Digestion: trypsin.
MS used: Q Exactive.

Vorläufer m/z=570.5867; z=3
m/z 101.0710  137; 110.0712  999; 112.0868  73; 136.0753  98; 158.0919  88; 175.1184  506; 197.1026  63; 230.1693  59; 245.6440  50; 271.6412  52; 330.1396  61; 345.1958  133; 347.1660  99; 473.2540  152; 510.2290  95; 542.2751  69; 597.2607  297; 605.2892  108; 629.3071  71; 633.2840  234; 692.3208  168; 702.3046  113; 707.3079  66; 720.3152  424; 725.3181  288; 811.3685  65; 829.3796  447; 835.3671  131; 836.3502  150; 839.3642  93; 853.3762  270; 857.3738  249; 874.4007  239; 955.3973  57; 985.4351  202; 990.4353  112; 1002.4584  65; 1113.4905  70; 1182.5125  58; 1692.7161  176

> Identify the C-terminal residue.
Arginine, written R.

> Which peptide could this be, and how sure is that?
1) (tmt)-DQC(cam)SHQQSYGDR	99%

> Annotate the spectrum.
101.07 (Imm-Q), 110.07 (Imm-H), 112.09 (Imm-R-NH3), 136.08 (Imm-Y), 158.09 (y1-NH3+), 175.12 (y1+), 230.17 (intact tag), 330.14 (y3-NH3+), 345.20 (b1+), 347.17 (y3+), 473.25 (b2+), 510.23 (y4+), 597.26 (y5+), 605.29 (a3+), 633.28 (b3+), 692.32 (a4+), 702.30 (b4-H2O+), 707.31 (y6-H2O+), 720.32 (b4+), 725.32 (y6+), 829.38 (a5+), 835.37 (y7-H2O+), 836.35 (y7-NH3+), 839.36 (b5-H2O+), 853.38 (y7+), 857.37 (b5+), 985.44 (b6+), 990.44 (y8+), 1113.49 (b7+), 1182.51 (b8-H2O+)

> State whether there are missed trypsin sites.
It has none.

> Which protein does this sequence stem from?
Peptidase S1 domain-containing protein (NEMVEDRAFT_v1g85345, A7RKX8), residues 160 to 171.